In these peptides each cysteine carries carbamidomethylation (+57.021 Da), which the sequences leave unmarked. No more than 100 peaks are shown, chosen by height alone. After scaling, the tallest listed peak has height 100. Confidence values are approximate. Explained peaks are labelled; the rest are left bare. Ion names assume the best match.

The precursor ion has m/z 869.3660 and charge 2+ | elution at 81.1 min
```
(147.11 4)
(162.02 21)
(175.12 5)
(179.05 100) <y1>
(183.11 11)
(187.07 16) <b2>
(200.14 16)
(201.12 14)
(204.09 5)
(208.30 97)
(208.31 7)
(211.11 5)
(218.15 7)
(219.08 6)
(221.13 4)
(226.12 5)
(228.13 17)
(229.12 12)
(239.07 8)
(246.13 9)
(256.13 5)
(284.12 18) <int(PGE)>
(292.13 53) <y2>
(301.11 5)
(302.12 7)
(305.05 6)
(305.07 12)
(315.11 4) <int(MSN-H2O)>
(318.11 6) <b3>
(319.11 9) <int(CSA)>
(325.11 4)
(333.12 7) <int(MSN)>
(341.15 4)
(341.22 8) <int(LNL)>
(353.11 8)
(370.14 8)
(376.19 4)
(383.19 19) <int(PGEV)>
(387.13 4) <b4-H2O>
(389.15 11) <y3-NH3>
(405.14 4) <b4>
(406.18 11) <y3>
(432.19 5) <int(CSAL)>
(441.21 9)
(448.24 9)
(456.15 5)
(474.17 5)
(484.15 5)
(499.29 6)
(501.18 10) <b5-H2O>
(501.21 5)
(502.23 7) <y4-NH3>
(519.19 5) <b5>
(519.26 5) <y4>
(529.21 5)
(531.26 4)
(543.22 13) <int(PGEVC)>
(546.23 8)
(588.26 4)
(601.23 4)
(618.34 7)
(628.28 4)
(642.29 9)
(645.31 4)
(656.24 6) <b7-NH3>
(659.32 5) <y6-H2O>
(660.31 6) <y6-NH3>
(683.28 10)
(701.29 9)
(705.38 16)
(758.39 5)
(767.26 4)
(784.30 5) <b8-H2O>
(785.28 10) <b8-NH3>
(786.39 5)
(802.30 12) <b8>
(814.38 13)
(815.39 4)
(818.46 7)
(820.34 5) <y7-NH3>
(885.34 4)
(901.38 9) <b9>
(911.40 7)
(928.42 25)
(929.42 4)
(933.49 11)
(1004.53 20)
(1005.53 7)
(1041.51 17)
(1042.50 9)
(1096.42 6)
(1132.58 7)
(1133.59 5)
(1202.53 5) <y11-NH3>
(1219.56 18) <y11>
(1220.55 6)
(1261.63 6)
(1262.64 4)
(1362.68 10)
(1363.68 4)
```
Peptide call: GEMSNPGEVCSALNLC [near certain]
PTMs: only the fixed ones
Mass error: +0.4 ppm
Intensity explained: 39%
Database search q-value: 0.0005
Residues the ladder does not order: G1-E2, P6-E8, C10-A12

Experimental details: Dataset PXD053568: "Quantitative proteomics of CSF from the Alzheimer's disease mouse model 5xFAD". Source organism: Mus musculus. Protein cleavage by trypsin. Instrument: Q Exactive HF; fragmentation: HCD.